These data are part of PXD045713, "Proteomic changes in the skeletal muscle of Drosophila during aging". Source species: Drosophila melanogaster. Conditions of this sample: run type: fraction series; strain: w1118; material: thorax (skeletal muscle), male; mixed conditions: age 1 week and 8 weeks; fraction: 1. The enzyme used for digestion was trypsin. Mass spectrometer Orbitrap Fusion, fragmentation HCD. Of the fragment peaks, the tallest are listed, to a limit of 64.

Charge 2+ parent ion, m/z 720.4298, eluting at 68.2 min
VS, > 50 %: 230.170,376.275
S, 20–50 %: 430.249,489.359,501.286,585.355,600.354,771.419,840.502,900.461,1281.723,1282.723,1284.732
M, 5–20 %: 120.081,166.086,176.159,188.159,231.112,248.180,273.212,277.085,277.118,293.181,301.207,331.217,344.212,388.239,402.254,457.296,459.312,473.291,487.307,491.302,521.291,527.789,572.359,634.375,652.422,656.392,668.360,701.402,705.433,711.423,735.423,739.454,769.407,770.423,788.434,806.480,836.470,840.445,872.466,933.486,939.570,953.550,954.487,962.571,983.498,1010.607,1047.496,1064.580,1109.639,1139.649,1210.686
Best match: (+229.16)-AEAVTSYLK(+229.16) - secure
PTMs: a TMT 6/10/11-plex tag on the N-terminus and a TMT 6/10/11-plex tag on K9
Formula: C60[13C]8H112N12[15N]2O19
Theoretical neutral mass: 1438.8437 Da
Precursor error: +0.9 ppm
Explained intensity: 47%
Backbone bonds with an ion: 8 of 8
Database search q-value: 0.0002
From protein: Glycerol-3-phosphate dehydrogenase (Gpo1, Q7K569)
Residues: 455-463
Species: Drosophila melanogaster
Residues whose order the peaks leave open: none
Interpreted peaks: tag ion 230.170, y(1) 376.275, b(3) 501.286, y(5) 840.502, b(2) 430.249, y(2) 489.359, b(4) 600.354, y(4) 739.454, b(1) 301.207, b(8) 1064.580, y(3) 652.422, y(7) 1010.607, y(6) 939.570, a(1) 273.212, b(5) 701.402, b(6) 788.434, b(6)-H2O 770.423, y(8) 1139.649, b(7)-H2O 933.486, a(2) 402.254, a(3) 473.291, precursor-H2O²⁺ 711.423, a(4) 572.359